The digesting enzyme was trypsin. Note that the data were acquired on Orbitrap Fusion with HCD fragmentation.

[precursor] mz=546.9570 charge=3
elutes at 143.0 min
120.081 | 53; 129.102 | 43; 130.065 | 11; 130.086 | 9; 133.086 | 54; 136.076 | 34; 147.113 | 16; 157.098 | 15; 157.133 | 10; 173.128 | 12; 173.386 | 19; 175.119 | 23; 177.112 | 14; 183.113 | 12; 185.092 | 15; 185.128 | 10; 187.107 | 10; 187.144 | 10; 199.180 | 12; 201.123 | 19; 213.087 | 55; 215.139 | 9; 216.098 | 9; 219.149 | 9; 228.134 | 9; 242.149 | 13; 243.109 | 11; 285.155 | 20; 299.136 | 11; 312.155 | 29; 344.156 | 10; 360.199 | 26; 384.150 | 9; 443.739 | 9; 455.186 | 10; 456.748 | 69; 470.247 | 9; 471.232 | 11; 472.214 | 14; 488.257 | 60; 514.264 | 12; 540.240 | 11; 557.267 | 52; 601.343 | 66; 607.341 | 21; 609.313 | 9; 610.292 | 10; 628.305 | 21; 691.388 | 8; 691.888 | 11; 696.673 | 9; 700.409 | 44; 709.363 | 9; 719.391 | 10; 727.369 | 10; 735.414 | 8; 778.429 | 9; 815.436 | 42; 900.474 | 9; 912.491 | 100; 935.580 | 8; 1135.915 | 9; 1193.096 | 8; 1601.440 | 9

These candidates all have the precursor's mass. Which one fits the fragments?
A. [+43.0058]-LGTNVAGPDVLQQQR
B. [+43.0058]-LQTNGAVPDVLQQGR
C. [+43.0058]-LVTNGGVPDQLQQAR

Selected: B, [+43.0058]-LQTNGAVPDVLQQGR.

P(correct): 85%
Matched peaks:
mz,ion
129.102,a1
157.098,b1
175.119,y1
185.092,internal PD-CO
213.087,internal PD
216.098,internal TN
228.134,internal GAV
242.149,internal LQ
243.109,internal NGA
285.155,b2
312.155,internal VPD
344.156,internal QTN
360.199,y3
456.748,y8^2
470.247,y4-H2O
471.232,y4-NH3
488.257,y4
540.240,b5-NH3
557.267,b5
601.343,y5
610.292,b6-H2O
628.305,b6
700.409,y6
709.363,b7-H2O
727.369,b7
815.436,y7
912.491,y8